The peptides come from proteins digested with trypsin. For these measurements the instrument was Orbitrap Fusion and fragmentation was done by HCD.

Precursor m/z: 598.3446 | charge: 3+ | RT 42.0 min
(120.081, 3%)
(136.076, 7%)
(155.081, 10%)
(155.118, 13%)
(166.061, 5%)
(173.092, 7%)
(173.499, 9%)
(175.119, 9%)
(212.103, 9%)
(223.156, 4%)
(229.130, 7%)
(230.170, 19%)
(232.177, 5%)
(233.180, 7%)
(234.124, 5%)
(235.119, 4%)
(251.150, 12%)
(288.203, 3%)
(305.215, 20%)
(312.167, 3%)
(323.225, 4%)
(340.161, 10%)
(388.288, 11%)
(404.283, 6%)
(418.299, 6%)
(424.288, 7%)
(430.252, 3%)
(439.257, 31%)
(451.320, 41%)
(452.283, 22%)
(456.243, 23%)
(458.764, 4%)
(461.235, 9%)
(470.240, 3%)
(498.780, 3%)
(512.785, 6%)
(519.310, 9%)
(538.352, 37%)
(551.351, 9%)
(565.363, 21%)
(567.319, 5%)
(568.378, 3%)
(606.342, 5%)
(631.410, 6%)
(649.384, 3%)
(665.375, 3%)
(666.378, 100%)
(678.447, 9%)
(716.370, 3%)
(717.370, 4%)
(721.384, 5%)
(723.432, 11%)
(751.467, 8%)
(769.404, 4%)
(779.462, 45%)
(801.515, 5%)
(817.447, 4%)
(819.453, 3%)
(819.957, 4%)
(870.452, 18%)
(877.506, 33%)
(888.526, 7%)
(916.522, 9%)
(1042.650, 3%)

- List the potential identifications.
  (tmtpro)-FVDLHPGGQSK(tmtpro), 99%

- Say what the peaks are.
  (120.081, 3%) imm F
(136.076, 7%) ?
(155.081, 10%) internal-PG
(155.118, 13%) ?
(166.061, 5%) ?
(173.092, 7%) ?
(173.499, 9%) ?
(175.119, 9%) ?
(212.103, 9%) internal-PGG
(223.156, 4%) internal-LH-CO
(229.130, 7%) ?
(230.170, 19%) ?
(232.177, 5%) ?
(233.180, 7%) ?
(234.124, 5%) ?
(235.119, 4%) internal-HP
(251.150, 12%) internal-LH
(288.203, 3%) ?
(305.215, 20%) intact tag
(312.167, 3%) ?
(323.225, 4%) ?
(340.161, 10%) internal-PGGQ
(388.288, 11%) ?
(404.283, 6%) ?
(418.299, 6%) ?
(424.288, 7%) a1
(430.252, 3%) y6-H2O^2+
(439.257, 31%) y6^2+
(451.320, 41%) y1
(452.283, 22%) b1
(456.243, 23%) ?
(458.764, 4%) b5^2+
(461.235, 9%) ?
(470.240, 3%) ?
(498.780, 3%) y7-H2O^2+
(512.785, 6%) ?
(519.310, 9%) ?
(538.352, 37%) y2
(551.351, 9%) b2
(565.363, 21%) ?
(567.319, 5%) ?
(568.378, 3%) ?
(606.342, 5%) ?
(631.410, 6%) ?
(649.384, 3%) y3-NH3
(665.375, 3%) ?
(666.378, 100%) b3
(678.447, 9%) ?
(716.370, 3%) ?
(717.370, 4%) ?
(721.384, 5%) ?
(723.432, 11%) y4
(751.467, 8%) a4
(769.404, 4%) ?
(779.462, 45%) b4
(801.515, 5%) ?
(817.447, 4%) ?
(819.453, 3%) ?
(819.957, 4%) ?
(870.452, 18%) ?
(877.506, 33%) y6
(888.526, 7%) a5
(916.522, 9%) b5
(1042.650, 3%) ?

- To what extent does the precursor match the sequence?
  Since the calculated m/z is 598.3449, the error works out to -0.5 ppm.

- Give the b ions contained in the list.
  b1, b2, b3, b4 and b5.

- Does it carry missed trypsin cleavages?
  It has none.